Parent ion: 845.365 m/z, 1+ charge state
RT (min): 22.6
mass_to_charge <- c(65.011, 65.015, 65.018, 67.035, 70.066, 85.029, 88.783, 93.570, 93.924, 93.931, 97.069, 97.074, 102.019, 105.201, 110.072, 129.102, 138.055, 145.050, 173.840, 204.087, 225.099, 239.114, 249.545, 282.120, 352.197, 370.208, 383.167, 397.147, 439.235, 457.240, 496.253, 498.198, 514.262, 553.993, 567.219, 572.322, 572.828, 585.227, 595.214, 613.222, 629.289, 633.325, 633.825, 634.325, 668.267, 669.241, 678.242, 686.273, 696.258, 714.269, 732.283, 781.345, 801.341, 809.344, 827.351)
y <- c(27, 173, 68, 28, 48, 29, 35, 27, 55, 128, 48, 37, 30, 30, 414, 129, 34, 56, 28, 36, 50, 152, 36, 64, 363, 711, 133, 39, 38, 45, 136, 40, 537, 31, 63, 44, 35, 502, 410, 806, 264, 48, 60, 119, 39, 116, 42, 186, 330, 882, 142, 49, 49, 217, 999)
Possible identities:
- SEDGSHTL, 99%
Modifications: none
Formula: C33H52N10O16
Explained intensity: 76%
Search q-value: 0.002
Protein's organism: Homo sapiens
Order taken from the database: S1-E2
Ions assigned:
mz,ion
370.208,y3
457.240,y4
514.262,y5
629.289,y6
613.222,b6
714.269,b7
352.197,y3-H2O
496.253,y5-H2O
595.214,b6-H2O
696.258,b7-H2O
585.227,a6
686.273,a7
827.351,prec-H2O
225.099,int SH
239.114,int HT
282.120,int GSH
383.167,int GSHT
397.147,int DGSH
110.072,H immonium

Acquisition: The sample under study is from Homo sapiens. Conditions of this sample: strain: HMy2.C1R transfected with HLA-B*40:02; material: B lymphoblastoid cells; extract: HLA class I-bound peptides (W6/32 immunoaffinity, acid elution). No enzymatic digestion preceded the measurement of these peptides. The spectra come from Q Exactive, and fragmentation was by HCD.